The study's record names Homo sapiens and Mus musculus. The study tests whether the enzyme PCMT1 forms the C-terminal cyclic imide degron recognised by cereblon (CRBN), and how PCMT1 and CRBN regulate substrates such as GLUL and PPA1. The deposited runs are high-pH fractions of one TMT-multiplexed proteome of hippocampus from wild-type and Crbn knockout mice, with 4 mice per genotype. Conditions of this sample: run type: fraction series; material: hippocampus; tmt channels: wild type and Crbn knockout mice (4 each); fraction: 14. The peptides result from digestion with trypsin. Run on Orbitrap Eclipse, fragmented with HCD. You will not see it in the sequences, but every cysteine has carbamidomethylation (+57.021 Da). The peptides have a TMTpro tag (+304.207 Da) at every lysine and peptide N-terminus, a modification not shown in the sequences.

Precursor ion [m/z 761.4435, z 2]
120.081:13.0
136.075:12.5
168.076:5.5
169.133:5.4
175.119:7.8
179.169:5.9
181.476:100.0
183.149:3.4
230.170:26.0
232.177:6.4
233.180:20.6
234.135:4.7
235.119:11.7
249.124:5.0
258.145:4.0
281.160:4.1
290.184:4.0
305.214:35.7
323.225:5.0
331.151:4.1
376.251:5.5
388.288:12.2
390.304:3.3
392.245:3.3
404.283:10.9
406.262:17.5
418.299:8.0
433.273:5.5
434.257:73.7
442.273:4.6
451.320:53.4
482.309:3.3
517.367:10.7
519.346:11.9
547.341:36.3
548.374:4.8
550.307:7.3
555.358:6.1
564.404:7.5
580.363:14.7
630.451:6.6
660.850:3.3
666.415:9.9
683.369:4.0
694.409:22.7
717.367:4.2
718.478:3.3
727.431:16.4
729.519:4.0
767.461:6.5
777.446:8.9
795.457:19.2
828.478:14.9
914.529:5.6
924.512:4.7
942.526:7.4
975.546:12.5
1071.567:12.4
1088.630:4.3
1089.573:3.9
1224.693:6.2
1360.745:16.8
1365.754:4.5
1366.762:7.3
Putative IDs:
  EIFTFEK	99%
PTMs: only the fixed ones
Calculated monoisotopic mass: 1520.8736 Da
Intensity explained: 51%
Observed mass: 1520.872 Da
Stretches of unproven order: none
Fragment matches:
ion	m/z
F immonium	120.081
internal FT	249.124
intact tag	305.214
a1	406.262
b1	434.257
y1	451.320
a2	519.346
b2	547.341
y2	580.363
a3	666.415
b3	694.409
y3	727.431
a4	767.461
b4-H2O	777.446
b4	795.457
y4	828.478
a5	914.529
b5-H2O	924.512
b5	942.526
y5	975.546
b6	1071.567
y6	1088.630